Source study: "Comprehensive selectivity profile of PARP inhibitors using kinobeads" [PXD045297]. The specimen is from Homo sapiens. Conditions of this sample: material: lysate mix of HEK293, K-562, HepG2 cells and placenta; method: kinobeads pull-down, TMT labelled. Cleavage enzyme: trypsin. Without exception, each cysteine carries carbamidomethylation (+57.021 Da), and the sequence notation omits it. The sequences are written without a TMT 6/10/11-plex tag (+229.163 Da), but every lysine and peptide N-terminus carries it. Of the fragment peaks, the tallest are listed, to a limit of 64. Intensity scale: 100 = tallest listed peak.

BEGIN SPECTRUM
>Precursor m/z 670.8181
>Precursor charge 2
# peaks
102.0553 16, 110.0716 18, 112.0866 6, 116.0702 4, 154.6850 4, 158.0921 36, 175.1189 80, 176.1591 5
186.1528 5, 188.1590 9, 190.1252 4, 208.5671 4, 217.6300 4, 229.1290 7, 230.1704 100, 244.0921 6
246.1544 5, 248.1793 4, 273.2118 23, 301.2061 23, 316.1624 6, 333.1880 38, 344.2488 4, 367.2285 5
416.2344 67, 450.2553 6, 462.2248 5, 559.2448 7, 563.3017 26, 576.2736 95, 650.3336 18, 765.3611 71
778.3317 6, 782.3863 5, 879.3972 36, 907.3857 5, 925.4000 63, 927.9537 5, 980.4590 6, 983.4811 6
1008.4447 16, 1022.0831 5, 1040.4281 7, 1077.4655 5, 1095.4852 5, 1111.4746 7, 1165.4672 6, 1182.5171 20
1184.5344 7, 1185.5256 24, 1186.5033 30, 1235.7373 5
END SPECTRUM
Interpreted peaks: 175.1189 -> y1+ +R; 246.1544 -> y2+ +A; 333.1880 -> y3+ +S; 576.2736 -> y5+ +NE; 778.3317 -> y7+ +SD; 925.4000 -> y8+ +F; 1040.4281 -> y9+ +D; 301.2061 -> b1+ +A; 416.2344 -> b2+ +D; 563.3017 -> b3+ +F; 650.3336 -> b4+ +S; 765.3611 -> b5+ +D; 879.3972 -> b6+ +N; 1008.4447 -> b7+ +E; 1095.4852 -> b8+ +S; 158.0921 -> y1-NH3+; 229.1290 -> y2-NH3+; 316.1624 -> y3-NH3+; 559.2448 -> y5-NH3+; 907.3857 -> y8-H2O+; 1077.4655 -> b8-H2O+; 273.2118 -> a1+; 244.0921 -> int. NE; 102.0553 -> immonium E; 112.0866 -> immonium R-NH3; 230.1704 -> cleaved tag
Proposed peptide: ADFSDNESAR - near certain, 99%
Elemental formula: C52[13C]4H86N15[15N]O22 | Precursor error: +0.7 ppm | Backbone bonds with an ion: 9 of 9 | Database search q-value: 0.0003 | Protein match: Protein FAM83A (FAM83A, Q86UY5) | Protein positions: 27-36 | Taxon: Homo sapiens | Neutral mass: 1339.622 Da | Residues whose order the peaks leave open: none